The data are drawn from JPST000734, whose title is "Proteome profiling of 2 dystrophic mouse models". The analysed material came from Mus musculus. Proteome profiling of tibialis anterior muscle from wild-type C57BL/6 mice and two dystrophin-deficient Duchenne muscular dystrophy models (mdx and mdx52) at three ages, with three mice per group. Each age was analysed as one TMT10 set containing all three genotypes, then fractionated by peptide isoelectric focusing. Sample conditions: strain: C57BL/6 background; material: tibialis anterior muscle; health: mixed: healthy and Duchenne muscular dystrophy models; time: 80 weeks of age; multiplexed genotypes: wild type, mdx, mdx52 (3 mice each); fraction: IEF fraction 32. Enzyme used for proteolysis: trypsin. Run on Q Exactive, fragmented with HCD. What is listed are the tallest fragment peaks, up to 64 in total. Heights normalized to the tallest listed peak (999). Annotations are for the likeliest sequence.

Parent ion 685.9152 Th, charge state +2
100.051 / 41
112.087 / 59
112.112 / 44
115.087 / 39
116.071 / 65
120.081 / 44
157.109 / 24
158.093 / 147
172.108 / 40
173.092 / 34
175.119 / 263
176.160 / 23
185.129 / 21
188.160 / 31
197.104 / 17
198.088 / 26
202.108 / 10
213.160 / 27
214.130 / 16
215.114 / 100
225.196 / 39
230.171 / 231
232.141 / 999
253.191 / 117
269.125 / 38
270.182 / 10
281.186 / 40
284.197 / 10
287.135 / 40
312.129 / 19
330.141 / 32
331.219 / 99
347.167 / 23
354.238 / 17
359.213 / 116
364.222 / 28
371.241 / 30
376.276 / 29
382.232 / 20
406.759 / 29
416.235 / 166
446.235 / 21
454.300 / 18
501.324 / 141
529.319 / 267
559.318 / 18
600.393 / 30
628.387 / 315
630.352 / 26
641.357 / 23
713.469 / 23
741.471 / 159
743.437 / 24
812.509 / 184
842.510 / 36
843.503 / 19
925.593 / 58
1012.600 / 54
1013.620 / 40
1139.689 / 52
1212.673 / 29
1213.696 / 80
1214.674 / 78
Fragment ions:
112.087,Imm-R-NH3
157.109,y(1)-H2O
158.093,y(1)-NH3
175.119,y(1)
185.129,internal IA
213.160,internal IV
214.130,y(2)-H2O
215.114,y(2)-NH3
230.171,whole tag
232.141,y(2)
270.182,internal GIV
284.197,internal VIA
330.141,y(3)-NH3
331.219,a(1)
347.167,y(3)
359.213,b(1)
416.235,b(2)
446.235,y(4)
501.324,a(3)
529.319,b(3)
559.318,y(5)
600.393,a(4)
628.387,b(4)
630.352,y(6)
741.471,b(5)
743.437,y(7)
812.509,b(6)
842.510,y(8)
925.593,b(7)
1139.689,b(9)
Match: (+229.16)-EGIVIALVDGR (0.99)
Elemental formula: C58[13C]4H108N15[15N]O18; Share of listed intensity explained: 75%; Cleavages seen: 10 of 10